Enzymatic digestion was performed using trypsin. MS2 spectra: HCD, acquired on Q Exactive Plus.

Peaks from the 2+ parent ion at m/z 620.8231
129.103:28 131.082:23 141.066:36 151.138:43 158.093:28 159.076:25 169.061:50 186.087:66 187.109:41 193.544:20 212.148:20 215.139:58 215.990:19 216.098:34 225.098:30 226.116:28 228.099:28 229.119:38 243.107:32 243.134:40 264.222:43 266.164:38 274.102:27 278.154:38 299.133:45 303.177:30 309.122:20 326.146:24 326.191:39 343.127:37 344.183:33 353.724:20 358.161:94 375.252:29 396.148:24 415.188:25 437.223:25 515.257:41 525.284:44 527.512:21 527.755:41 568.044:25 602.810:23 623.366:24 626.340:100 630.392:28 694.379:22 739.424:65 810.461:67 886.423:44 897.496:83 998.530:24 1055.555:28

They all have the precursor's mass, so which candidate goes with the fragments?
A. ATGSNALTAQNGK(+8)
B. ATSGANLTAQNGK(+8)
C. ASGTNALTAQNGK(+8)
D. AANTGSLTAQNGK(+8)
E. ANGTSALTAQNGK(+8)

Which one? E, ANGTSALTAQNGK(+8).

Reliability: 99%
Labelled peaks:
158.09 → a2
169.06 → b2-NH3
186.09 → b2
212.15 → y2
225.10 → b3-H2O
243.11 → b3
326.15 → b4-H2O
326.19 → y3
437.22 → y4-NH3
525.28 → y5
626.34 → y6
739.42 → y7
810.46 → y8
897.50 → y9
998.53 → y10
1055.56 → y11